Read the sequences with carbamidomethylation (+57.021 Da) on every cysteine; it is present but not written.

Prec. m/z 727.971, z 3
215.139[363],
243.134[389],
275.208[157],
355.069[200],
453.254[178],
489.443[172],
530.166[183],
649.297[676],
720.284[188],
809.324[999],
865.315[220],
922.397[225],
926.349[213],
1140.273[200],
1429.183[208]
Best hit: IEEQHECYGNICNDCIK [0.90]
Mods: only the fixed ones
Share of listed intensity explained: 63%
Backbone bonds with an ion: 5 of 16
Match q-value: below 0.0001
Protein match: Uncharacterized protein YhfH (yhfH, O07606)
Observed mass: 2180.891 Da
Interpreted peaks: 215.139: a2, 243.134: b2, 649.297: y5, 809.324: y6, 922.397: y7, 926.349: b7

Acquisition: Organisms in this study: Escherichia coli and Bacillus subtilis subsp. subtilis 6051-HGW. The sample: strain: ATCC 6051; material: cells; medium: Bacillus minimal medium with glucose; treatment: glucose-2-13C labeling; dose: 0% 13C2 glucose (natural abundance). Peptides were generated by digestion with trypsin. Spectra were recorded on Q Exactive Plus using HCD fragmentation.